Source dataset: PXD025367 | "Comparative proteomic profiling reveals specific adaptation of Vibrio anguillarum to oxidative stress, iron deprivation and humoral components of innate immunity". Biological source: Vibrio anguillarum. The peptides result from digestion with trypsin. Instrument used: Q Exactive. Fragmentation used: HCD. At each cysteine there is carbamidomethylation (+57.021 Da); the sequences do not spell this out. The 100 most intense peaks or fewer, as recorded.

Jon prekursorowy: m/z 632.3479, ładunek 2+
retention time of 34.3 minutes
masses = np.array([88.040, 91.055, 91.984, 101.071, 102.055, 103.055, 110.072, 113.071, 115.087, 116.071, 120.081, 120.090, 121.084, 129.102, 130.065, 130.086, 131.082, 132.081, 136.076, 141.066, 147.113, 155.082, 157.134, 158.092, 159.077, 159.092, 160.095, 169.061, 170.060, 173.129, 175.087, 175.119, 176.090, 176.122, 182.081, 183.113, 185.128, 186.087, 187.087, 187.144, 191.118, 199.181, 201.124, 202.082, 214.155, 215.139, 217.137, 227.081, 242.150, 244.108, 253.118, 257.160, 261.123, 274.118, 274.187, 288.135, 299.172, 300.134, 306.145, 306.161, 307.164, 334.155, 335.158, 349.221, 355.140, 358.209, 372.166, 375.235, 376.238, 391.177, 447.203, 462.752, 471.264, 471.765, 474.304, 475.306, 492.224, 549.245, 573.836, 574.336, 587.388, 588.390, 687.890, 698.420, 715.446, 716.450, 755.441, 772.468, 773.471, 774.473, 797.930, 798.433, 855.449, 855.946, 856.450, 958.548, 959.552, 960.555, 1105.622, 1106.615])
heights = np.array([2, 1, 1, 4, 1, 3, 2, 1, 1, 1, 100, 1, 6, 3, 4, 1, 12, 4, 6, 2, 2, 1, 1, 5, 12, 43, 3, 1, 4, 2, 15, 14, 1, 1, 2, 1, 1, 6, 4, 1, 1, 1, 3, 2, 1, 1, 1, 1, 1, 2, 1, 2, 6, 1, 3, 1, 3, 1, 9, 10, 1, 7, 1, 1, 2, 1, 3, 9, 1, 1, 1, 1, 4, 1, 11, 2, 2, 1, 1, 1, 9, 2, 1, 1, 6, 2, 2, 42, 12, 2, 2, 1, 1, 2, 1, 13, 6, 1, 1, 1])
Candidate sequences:
1) SAFWGQIVTVR (near certain, 99%)
Modifications: none; Order not fixed by the main ion series: S1-A2
Labelled peaks:
ion	m/z
imm(F)	120.081
imm(W)	159.092
y7	772.468
y1	175.119
y8	958.548
y7+i	773.471
b2	159.077
a2	131.082
y4	474.304
internal FW-CO	306.161
y5	587.388
b3	306.145
y3	375.235
internal FW	334.155
imm(F)+i	121.084
y8+i	959.552
y6	715.446
internal GQ	186.087
y1-NH3	158.092
y8-NH3^2	471.264
imm(Q)	101.071
imm(W)+i	160.095
internal GQI	299.172
y2	274.187
internal WGQ	372.166
internal VT	201.124
y7-NH3	755.441
y5+i	588.390
b2-H2O	141.066
internal VT-CO	173.129
internal WG	244.108
y4+i	475.306
b4	492.224
y6+i	716.450
y2-NH3	257.160
y7+2i	774.473
y3-NH3	358.209
y3+i	376.238
internal FW-CO+i	307.164
y9	1105.622
internal FWG	391.177
y8-NH3^2+i	471.765
y8+2i	960.555
y6-NH3	698.420
b3-H2O	288.135
y6-H2O^2	349.221
internal QI	242.150
internal FW+i	335.158
internal QI-CO	214.155
b5	549.245
internal VT-H2O	183.113
y1+i	176.122